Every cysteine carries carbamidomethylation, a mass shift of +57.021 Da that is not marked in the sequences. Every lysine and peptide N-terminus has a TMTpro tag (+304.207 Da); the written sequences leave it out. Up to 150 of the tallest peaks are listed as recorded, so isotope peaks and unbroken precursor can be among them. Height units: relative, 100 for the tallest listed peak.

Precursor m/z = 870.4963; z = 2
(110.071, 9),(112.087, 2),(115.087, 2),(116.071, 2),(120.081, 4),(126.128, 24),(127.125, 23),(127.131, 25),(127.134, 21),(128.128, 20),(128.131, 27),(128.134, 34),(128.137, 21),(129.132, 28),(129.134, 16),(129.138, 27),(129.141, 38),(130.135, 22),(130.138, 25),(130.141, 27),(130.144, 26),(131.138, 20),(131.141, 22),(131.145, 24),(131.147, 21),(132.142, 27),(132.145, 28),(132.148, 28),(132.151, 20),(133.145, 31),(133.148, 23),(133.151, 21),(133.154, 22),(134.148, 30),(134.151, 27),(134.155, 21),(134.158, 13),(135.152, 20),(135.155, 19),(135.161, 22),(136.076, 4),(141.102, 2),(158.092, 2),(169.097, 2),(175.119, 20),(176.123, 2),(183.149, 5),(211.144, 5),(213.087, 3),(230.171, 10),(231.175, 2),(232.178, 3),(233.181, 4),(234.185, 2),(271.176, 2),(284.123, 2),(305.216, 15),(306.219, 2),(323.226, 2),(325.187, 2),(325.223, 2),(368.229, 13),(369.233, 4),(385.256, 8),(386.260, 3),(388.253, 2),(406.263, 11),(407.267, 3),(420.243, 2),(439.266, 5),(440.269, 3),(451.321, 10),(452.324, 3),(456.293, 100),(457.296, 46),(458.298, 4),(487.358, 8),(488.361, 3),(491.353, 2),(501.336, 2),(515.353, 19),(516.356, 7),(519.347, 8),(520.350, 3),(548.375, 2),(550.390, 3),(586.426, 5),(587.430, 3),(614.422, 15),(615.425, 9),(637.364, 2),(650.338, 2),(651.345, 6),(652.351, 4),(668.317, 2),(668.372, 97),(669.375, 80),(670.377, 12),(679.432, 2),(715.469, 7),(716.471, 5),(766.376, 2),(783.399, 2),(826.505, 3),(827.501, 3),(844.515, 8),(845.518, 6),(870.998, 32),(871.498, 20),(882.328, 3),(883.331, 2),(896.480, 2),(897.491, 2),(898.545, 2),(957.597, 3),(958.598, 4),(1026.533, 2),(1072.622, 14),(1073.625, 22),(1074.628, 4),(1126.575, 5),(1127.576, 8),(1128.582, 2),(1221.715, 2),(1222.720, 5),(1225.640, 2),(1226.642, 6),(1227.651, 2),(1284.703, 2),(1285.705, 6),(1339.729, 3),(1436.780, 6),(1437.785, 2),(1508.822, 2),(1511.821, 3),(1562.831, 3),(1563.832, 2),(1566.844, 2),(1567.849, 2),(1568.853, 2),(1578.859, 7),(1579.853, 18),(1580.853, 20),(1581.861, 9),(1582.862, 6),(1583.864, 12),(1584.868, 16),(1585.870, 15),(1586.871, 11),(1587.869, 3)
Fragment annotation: 112.087 immonium R-NH3; 126.128 reporter; 127.125 reporter; 127.131 reporter; 127.134 reporter; 128.128 reporter; 128.131 reporter; 128.134 reporter; 128.137 reporter; 129.132 reporter; 129.134 reporter; 129.138 reporter; 129.141 reporter; 130.135 reporter; 130.138 reporter; 130.141 reporter; 130.144 reporter; 131.138 reporter; 131.141 reporter; 131.145 reporter; 131.147 reporter; 132.142 reporter; 132.145 reporter; 132.148 reporter; 132.151 reporter; 133.145 reporter; 133.148 reporter; 133.151 reporter; 133.154 reporter; 134.148 reporter; 134.151 reporter; 134.155 reporter; 134.158 reporter; 135.152 reporter; 135.155 reporter; 135.161 reporter; 141.102 internal AP-CO; 158.092 y1-NH3; 169.097 internal AP; 175.119 y1; 176.123 y1+i; 183.149 internal PI-CO; 211.144 internal PI; 213.087 internal DP; 271.176 y2-NH3; 284.123 internal PDA; 305.216 cleaved tag; 306.219 cleaved tag+i; 368.229 y3-NH3; 369.233 y3-NH3+i; 385.256 y3; 386.260 y3+i; 439.266 y4-NH3; 440.269 y4-NH3+i; 456.293 y4; 457.296 y4+i; 458.298 y4+2i; 487.358 a2; 488.361 a2+i; 515.353 b2; 516.356 b2+i; 586.426 a3; 587.430 a3+i; 614.422 b3; 615.425 b3+i; 651.345 y6-NH3; 652.351 y6-NH3+i; 668.372 y6; 669.375 y6+i; 670.377 y6+2i; 715.469 b4; 716.471 b4+i; 766.376 y7-NH3; 783.399 y7; 826.505 b5-H2O; 827.501 b5-H2O+i; 844.515 b5; 845.518 b5+i; 896.480 y8; 957.597 b6; 958.598 b6+i; 1072.622 b7; 1126.575 y10; 1225.640 y11; 1284.703 b9
Best hit: PLVTELDPDAPIR
Estimated probability: 99%
PTMs: only the fixed ones; Formula: C72[13C]7H131N17[15N]2O24; Monoisotopic mass: 1738.9790 Da; Precursor mass error: -0.5 ppm; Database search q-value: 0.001; Source protein: Nuclear pore complex protein Nup107 (NUP107, P57740); Protein's organism: Homo sapiens; Observed mass: 1738.978 Da

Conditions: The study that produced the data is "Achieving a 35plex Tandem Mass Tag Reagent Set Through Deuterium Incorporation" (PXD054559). The sample analysed here came from Homo sapiens. Sample conditions: material: cells. The protease used was trypsin. Frag. method: HCD.